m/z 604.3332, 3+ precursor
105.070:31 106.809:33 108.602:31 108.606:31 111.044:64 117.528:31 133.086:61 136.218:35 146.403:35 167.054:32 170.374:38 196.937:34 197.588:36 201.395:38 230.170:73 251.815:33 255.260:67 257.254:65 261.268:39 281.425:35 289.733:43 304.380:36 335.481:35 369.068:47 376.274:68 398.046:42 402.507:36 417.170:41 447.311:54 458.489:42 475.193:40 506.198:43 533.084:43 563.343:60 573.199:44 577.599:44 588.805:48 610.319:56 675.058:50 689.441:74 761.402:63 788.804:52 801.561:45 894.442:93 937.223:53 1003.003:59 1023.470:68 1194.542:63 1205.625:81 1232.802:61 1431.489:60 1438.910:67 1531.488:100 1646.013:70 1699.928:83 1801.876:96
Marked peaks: 894.44 -> b6, 689.44 -> y4, 230.17 -> cleaved tag, 1023.47 -> b7, 376.27 -> y1, 761.40 -> b5-H2O, 563.34 -> b3, 447.31 -> y2
First choice: [+229.1629]-FVSDTDEVELAK[+229.1629]
ID confidence: near certain, 99%
Precursor mass error: +0.7 ppm
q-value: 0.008
Protein match: Eukaryotic translation initiation factor 2 subunit 1 (MGAL_10B055447, A0A8B6DKW8)
Organism: Mytilus galloprovincialis
Measured neutral mass: 1809.978 Da
Residues the ladder does not order: F1-S3, D4-D6, E9-L10

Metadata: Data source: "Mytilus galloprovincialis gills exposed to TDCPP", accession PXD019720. The sample material stems from Mytilus galloprovincialis. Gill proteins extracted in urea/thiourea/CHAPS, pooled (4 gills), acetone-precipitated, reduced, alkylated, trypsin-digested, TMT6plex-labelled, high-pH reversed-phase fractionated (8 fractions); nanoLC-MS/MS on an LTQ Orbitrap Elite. Conditions of this sample: run type: fraction series; material: gills; mixed conditions: control, solvent control (acetone) and TDCPP 10 µg/L at 7 and 28 days; extract: high pH reversed-phase peptide fraction; fraction: fraction 3. The peptides come from proteins digested with trypsin. Tandem mass spectra were obtained on LTQ Orbitrap Elite.